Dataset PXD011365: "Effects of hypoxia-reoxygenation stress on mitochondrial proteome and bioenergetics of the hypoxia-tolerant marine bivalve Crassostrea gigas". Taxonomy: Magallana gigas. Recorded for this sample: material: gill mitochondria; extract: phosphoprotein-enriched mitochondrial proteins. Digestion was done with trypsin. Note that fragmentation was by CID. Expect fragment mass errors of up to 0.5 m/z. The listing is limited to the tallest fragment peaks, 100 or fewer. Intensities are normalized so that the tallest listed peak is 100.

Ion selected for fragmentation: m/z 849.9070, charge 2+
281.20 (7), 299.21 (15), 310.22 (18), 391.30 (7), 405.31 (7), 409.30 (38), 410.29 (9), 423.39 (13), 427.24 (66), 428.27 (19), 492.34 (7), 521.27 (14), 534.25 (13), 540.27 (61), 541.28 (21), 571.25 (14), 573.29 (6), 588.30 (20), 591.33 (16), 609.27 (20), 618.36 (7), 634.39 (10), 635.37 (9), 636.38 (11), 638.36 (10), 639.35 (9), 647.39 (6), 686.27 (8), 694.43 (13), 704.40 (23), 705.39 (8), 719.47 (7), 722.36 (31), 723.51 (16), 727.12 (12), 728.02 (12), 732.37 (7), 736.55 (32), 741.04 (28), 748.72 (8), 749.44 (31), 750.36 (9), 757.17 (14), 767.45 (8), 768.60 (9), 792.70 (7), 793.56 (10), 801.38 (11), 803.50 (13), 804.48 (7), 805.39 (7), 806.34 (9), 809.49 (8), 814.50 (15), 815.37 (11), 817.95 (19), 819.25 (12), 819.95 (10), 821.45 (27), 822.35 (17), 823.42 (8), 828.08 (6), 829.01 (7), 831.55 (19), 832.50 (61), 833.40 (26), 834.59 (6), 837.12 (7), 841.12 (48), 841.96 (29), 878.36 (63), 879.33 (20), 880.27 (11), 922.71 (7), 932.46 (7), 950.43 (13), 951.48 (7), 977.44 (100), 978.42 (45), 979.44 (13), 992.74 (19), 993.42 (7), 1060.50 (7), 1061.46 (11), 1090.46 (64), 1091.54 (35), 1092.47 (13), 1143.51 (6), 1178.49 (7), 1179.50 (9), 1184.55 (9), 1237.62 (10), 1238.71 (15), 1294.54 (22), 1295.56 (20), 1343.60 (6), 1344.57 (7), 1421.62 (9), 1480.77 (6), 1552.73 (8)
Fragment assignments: 405.31: b(4)+, 521.27: y(4)+, 591.33: b(6)-H2O+, 609.27: b(6)+, 634.39: y(5)+, 704.40: b(7)-H2O+, 705.39: b(7)-H2O+ isotope, 722.36: b(7)+, 723.51: b(7)+ isotope, 741.04: y(13)++, 749.44: y(6)+, 750.36: y(6)+ isotope, 803.50: b(8)-H2O+, 804.48: b(8)-H2O+ isotope, 805.39: y(14)-H2O++, 814.50: y(14)++, 821.45: b(8)+, 822.35: b(8)+ isotope, 841.12: precursor-H2O++, 878.36: y(7)+, 879.33: y(7)+ isotope, 932.46: b(9)-H2O+, 950.43: b(9)+, 951.48: b(9)+ isotope, 977.44: y(8)+, 978.42: y(8)+ isotope, 1090.46: y(9)+, 1091.54: y(9)+ isotope, 1178.49: b(11)+, 1237.62: y(10)+, 1294.54: y(11)+, 1295.56: y(11)+ isotope, 1421.62: b(13)+, 1480.77: y(13)+, 1552.73: b(14)+
Peptide call: AFGEGFIVEDLNEMK
Assignment confidence: firm
Next best: none
Molecular formula: C76H115N17O25S | Share of listed intensity explained: 46% | Cleavages seen: 12 of 14 | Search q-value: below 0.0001 | Residues the ladder does not order: G3-E4, N12-E13